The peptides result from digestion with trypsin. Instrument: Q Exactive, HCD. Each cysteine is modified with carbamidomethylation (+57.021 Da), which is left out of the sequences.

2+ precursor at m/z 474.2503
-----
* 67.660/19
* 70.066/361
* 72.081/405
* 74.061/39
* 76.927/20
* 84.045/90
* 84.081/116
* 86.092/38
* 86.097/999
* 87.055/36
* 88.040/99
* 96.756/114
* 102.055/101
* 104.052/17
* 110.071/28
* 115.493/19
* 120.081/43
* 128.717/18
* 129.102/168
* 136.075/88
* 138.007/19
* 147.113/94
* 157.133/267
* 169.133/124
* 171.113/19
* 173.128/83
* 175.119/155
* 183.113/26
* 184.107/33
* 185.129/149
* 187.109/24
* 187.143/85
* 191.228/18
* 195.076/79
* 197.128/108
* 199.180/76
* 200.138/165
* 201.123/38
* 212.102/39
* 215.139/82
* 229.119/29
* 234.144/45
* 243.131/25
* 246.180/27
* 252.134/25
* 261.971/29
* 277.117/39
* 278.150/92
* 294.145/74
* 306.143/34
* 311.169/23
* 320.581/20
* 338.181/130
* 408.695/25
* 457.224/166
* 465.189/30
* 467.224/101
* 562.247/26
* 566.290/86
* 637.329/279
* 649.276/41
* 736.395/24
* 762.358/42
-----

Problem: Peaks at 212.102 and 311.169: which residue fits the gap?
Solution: The residue mass of valine (V) is 99.068, which matches the gap of 99.067.

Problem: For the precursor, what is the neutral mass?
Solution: From (m/z − 1.00728) × 2 we get 946.486 Da.

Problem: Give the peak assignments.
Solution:
  175.119 y1
  338.181 y2
  467.224 y3
  566.290 y4
  637.329 y5
  736.395 y6
  212.102 b2
  311.169 b3
  195.076 b2-NH3
  294.145 b3-NH3
  87.055 a1
  184.107 a2
  70.066 imm P
  72.081 imm V
  84.045 imm E-H2O
  102.055 imm E
  136.075 imm Y

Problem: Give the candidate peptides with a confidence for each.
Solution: NPVAVEYR - near certain, 99%

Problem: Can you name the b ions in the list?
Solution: b2 and b3.

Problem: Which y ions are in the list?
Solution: y1, y2, y3, y4, y5 and y6.